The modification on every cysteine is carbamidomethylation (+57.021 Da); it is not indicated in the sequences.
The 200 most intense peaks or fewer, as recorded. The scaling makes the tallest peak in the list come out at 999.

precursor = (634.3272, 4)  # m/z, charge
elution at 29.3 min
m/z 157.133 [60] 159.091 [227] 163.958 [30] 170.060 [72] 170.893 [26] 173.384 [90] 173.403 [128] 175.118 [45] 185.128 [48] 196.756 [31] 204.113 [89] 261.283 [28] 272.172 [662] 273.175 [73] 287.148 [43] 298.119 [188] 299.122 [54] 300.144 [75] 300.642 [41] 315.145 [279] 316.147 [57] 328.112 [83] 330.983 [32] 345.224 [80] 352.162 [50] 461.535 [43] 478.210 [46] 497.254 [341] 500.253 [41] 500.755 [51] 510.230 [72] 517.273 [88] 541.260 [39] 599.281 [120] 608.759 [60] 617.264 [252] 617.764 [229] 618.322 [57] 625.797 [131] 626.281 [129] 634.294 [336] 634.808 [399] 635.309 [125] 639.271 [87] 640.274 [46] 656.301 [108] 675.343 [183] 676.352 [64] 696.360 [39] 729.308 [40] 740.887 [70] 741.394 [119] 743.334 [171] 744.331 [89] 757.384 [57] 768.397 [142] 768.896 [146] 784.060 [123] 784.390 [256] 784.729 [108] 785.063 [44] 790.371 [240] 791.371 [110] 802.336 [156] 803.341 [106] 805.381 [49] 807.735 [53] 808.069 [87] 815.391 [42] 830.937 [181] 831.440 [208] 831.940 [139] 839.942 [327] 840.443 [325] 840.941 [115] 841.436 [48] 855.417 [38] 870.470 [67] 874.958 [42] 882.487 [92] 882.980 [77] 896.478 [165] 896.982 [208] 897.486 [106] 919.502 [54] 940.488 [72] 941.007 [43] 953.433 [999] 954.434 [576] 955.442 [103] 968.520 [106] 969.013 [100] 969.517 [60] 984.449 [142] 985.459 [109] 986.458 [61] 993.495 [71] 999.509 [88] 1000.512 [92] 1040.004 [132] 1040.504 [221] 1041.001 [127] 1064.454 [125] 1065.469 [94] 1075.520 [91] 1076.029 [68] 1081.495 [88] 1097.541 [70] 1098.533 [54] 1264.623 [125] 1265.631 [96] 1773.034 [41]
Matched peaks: 175.118: y1 +R | 272.172: y2 +P | 599.281: y5 +PDD | 300.144: y5²⁺ | 656.301: y6 +G | 743.334: y7 +S | 768.397: y14²⁺ | 784.060: y21³⁺ | 807.735: y22³⁺ +A | 185.128: b2 +LA | 757.384: b7 | 870.470: b8 +L | 999.509: b9 +E | 500.253: b9²⁺ | 740.887: b13²⁺ | 839.942: b15²⁺ +PT | 896.478: b16²⁺ +I | 968.520: b18²⁺ +SG | 639.271: y6-NH3 | 830.937: b15-H2O²⁺ | 831.440: b15-NH3²⁺ | 157.133: a2 | 328.112: internal-PDD | 273.175: y2 13C | 500.755: b9²⁺ 13C | 640.274: y6-NH3 13C | 741.394: b13²⁺ 13C | 744.331: y7 13C | 768.896: y14²⁺ 13C | 784.390: y21³⁺ 13C | 784.729: y21³⁺ 13C2 | 785.063: y21³⁺ 13C3 | 808.069: y22³⁺ 13C | 831.940: b15-NH3²⁺ 13C | 840.443: b15²⁺ 13C | 840.941: b15²⁺ 13C2 | 841.436: b15²⁺ 13C3 | 896.982: b16²⁺ 13C | 897.486: b16²⁺ 13C2 | 969.013: b18²⁺ 13C | 969.517: b18²⁺ 13C2 | 1000.512: b9 13C
Potential peptides:
- LATARDELEPLRDPTISGPDDPR (99%)
Modifications: none
Chemical formula: C107H176N32O39
Calculated monoisotopic mass: 2533.2772 Da
Backbone bonds with an ion: 12 of 22
Protein: Tail assembly chaperone (FEAC_09140, A0A0D8FY62)
Protein positions: 28-50
Species: Ferrimicrobium acidiphilum
Order not fixed by the main ion series: T3-E7, P10-D13, P14-T15, P19-D21
Another precursor seems to contribute: WQYDGTGDLGR (2+), giving 315.145: b2 | 345.224: y3 | 478.210: b3 | 517.273: y5 | 618.322: y6 | 675.343: y7 | 790.371: y8 | 953.433: y9 | 1081.495: y10

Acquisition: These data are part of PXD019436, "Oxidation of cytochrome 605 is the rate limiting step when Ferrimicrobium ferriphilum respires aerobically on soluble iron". Organism: Ferrimicrobium acidiphilum DSM 19497. Sample conditions: run type: fraction series; strain: DSM 19497; material: cells; fraction: basic reverse phase fraction 06. Proteins were proteolysed with trypsin. Measured on Orbitrap Fusion (HCD).